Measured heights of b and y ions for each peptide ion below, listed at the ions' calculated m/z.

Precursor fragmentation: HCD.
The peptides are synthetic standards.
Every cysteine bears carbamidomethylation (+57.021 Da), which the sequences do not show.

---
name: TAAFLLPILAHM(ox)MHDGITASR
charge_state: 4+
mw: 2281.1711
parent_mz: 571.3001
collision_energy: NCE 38
masses: [173.0921, 175.1190, 244.1292, 333.1881, 391.1976, 428.7172, 434.2358, 485.8992, 547.3198, 555.9448, 567.7552, 593.6395, 604.3413, 636.2846, 671.8032, 719.3682, 728.3452, 784.8872, 833.4136, 856.4272, 889.9556, 987.4677, 1134.5031, 1271.5620]
heights: [100.0, 16.5, 39.6, 12.7, 8.8, 8.9, 22.5, 4.6, 5.8, 37.9, 12.1, 6.1, 37.4, 28.8, 31.3, 31.0, 56.9, 16.9, 57.1, 26.5, 5.4, 27.2, 7.0, 8.1]
ion: ["b2", "y1", "b3", "y3", "b4", "y8++", "y4", "y13+++", "y5", "y15+++", "y10++", "y16+++", "y6", "y11++", "y12++", "y7", "y13++", "y14++", "y15++", "y8", "y16++", "y9", "y10", "y11"]

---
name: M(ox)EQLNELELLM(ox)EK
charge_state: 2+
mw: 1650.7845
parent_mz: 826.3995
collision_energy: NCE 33
masses: [147.1128, 276.1554, 277.0853, 405.1439, 423.1908, 518.2279, 536.2748, 649.3589, 761.3134, 778.4015, 891.4856, 1003.4401, 1020.5282, 1116.5242, 1134.5710, 1247.6552, 1375.7137, 1504.7563]
heights: [16.7, 15.7, 58.2, 100.0, 61.6, 13.6, 42.9, 34.3, 6.9, 29.8, 27.4, 4.7, 17.8, 4.9, 35.9, 23.3, 6.3, 2.6]
ion: ["y1", "y2", "b2", "b3", "y3", "b4", "y4", "y5", "b6", "y6", "y7", "b8", "y8", "b9", "y9", "y10", "y11", "y12"]

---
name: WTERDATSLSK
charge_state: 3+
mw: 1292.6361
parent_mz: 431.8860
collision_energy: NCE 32
masses: [147.1128, 217.6341, 234.1448, 268.1579, 347.2289, 434.2609, 439.2405, 503.7618, 535.3086, 554.2856, 573.2780, 574.2725, 606.3457, 688.3049, 721.3727, 759.3420, 947.4218]
heights: [59.4, 1.4, 89.5, 1.0, 13.5, 21.2, 7.7, 24.1, 10.6, 100.0, 10.3, 13.2, 5.2, 1.2, 3.8, 0.9, 2.1]
ion: ["y1", "y4++", "y2", "y5++", "y3", "y4", "y8++", "y9++", "y5", "y10++", "b4", "b10++", "y6", "b5", "y7", "b6", "b8"]

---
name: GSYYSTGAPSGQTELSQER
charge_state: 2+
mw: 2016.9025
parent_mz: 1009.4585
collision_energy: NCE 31
masses: [145.0608, 175.1190, 304.1616, 308.1241, 432.2201, 471.1874, 519.2521, 558.2195, 616.2993, 632.3362, 651.8179, 659.2672, 716.2886, 730.8524, 761.3788, 774.3685, 787.3257, 862.4265, 990.4850, 1047.5065, 1134.5386, 1231.5913, 1302.6284, 1359.6499, 1460.6976, 1547.7296, 1710.7930]
heights: [0.4, 5.9, 3.0, 10.5, 3.5, 2.4, 11.2, 1.0, 12.3, 9.3, 1.7, 0.7, 1.2, 0.5, 4.6, 0.4, 2.1, 7.3, 2.3, 6.9, 5.1, 100.0, 9.7, 20.4, 10.4, 10.1, 1.1]
ion: ["b2", "y1", "y2", "b3", "y3", "b4", "y4", "b5", "y11++", "y5", "y12++", "b6", "b7", "y14++", "y6", "y15++", "b8", "y7", "y8", "y9", "y10", "y11", "y12", "y13", "y14", "y15", "y16"]

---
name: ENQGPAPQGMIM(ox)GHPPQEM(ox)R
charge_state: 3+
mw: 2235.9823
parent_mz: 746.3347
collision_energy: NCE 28
masses: [175.1190, 244.0928, 322.1544, 372.1514, 387.1842, 429.1729, 484.2244, 557.7421, 579.2555, 597.2627, 614.2841, 676.3083, 708.3151, 772.3444, 773.3610, 820.8707, 856.3893, 904.9156, 933.4264, 967.4414, 997.4557]
heights: [1.0, 5.7, 3.0, 7.3, 3.1, 6.1, 1.1, 0.9, 6.8, 1.1, 3.8, 6.2, 18.1, 4.1, 30.1, 100.0, 9.9, 38.7, 42.7, 3.7, 2.9]
ion: ["y1", "b2", "y2", "b3", "y6++", "b4", "y8++", "y9++", "y4", "b6", "y10++", "y5", "y12++", "y13++", "y6", "y14++", "y15++", "y16++", "y17++", "y8", "y18++"]

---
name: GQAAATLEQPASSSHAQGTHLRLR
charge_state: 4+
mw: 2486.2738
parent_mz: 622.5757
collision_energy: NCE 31
masses: [175.1190, 186.0873, 257.1244, 328.1616, 399.1987, 483.9272, 500.2463, 507.6062, 526.3096, 539.9571, 594.8391, 613.3304, 638.3551, 681.8711, 697.0347, 725.3871, 742.3730, 754.3604, 760.9056, 809.4321, 870.4316, 873.4613, 937.9826, 994.5247, 1045.0485, 1080.5670]
heights: [2.4, 24.8, 17.2, 4.8, 2.2, 0.9, 1.5, 0.8, 1.8, 14.2, 1.8, 1.0, 2.7, 5.3, 1.1, 11.8, 1.0, 1.2, 7.8, 100.0, 1.6, 19.5, 26.4, 6.8, 3.2, 1.0]
ion: ["y1", "b2", "b3", "b4", "b5", "y13+++", "b6", "y14+++", "y9++", "y15+++", "y10++", "b7", "y11++", "y12++", "y19+++", "y13++", "b8", "b16++", "y14++", "y15++", "b9", "y16++", "y17++", "y18++", "y19++", "y20++"]

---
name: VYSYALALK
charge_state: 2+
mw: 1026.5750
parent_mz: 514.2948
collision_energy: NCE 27
masses: [147.1128, 260.1969, 263.1390, 331.2340, 339.7129, 350.1711, 383.2289, 444.3181, 464.7606, 513.2344, 515.3552, 584.2715, 678.4185, 697.3555, 765.4505, 768.3926, 881.4767, 928.5139]
heights: [2.4, 2.8, 27.9, 5.1, 0.3, 4.1, 0.5, 3.6, 3.5, 0.1, 8.1, 0.2, 11.5, 0.2, 100.0, 0.2, 0.1, 20.4]
ion: ["y1", "y2", "b2", "y3", "y6++", "b3", "y7++", "y4", "y8++", "b4", "y5", "b5", "y6", "b6", "y7", "b7", "b8", "y8"]

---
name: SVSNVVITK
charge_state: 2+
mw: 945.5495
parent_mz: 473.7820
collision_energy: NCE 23
masses: [147.1128, 187.1077, 248.1605, 274.1397, 361.2445, 380.7318, 388.1827, 430.2660, 460.3130, 487.2511, 559.3813, 586.3195, 673.4243, 699.4036, 760.4564, 800.4512, 859.5247]
heights: [2.0, 35.0, 4.8, 2.9, 5.4, 3.4, 0.7, 2.1, 7.4, 1.8, 3.9, 0.7, 6.7, 0.4, 100.0, 0.2, 0.6]
ion: ["y1", "b2", "y2", "b3", "y3", "y7++", "b4", "y8++", "y4", "b5", "y5", "b6", "y6", "b7", "y7", "b8", "y8"]

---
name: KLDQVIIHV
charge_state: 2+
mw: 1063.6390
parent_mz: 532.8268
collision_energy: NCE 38
masses: [118.0863, 242.1863, 255.1452, 357.2133, 368.2292, 481.3133, 485.2718, 584.3402, 697.4243, 810.5084, 823.4672, 936.5513]
heights: [6.8, 3.0, 100.0, 6.1, 15.1, 4.7, 4.8, 18.3, 24.4, 16.3, 10.0, 6.5]
ion: ["y1", "b2", "y2", "b3", "y3", "y4", "b4", "b5", "b6", "b7", "y7", "y8"]

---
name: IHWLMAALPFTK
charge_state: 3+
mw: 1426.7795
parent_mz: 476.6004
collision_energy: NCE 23
masses: [147.1128, 246.6445, 248.1605, 251.1503, 303.1865, 338.7050, 374.2236, 376.6992, 395.2289, 412.2178, 437.2296, 492.2816, 550.3137, 605.3657, 676.4028, 681.3541, 747.4399, 752.3912, 823.4283, 878.4804]
heights: [3.7, 32.6, 7.4, 3.9, 15.1, 3.5, 6.3, 4.4, 5.0, 8.8, 8.4, 100.0, 23.3, 18.7, 30.7, 14.6, 25.1, 22.4, 50.8, 3.7]
ion: ["y1", "y4++", "y2", "b2", "y5++", "y6++", "y7++", "b6++", "y3", "b7++", "b3", "y4", "b4", "y5", "y6", "b5", "y7", "b6", "b7", "y8"]

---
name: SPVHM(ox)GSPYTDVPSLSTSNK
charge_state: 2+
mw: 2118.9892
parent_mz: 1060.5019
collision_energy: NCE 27
masses: [147.1128, 348.1878, 421.2194, 449.2354, 536.2675, 568.2548, 625.2762, 712.3083, 833.4363, 918.9253, 932.5048, 1047.5317, 1148.5793, 1188.4990, 1287.5674, 1408.6954, 1552.7489]
heights: [4.8, 21.2, 29.6, 12.0, 28.2, 15.5, 11.3, 37.9, 100.0, 19.3, 38.7, 13.2, 13.9, 20.0, 35.9, 34.6, 17.4]
ion: ["y1", "y3", "b4", "y4", "y5", "b5", "b6", "b7", "y8", "y17++", "y9", "y10", "y11", "b11", "b12", "y13", "y15"]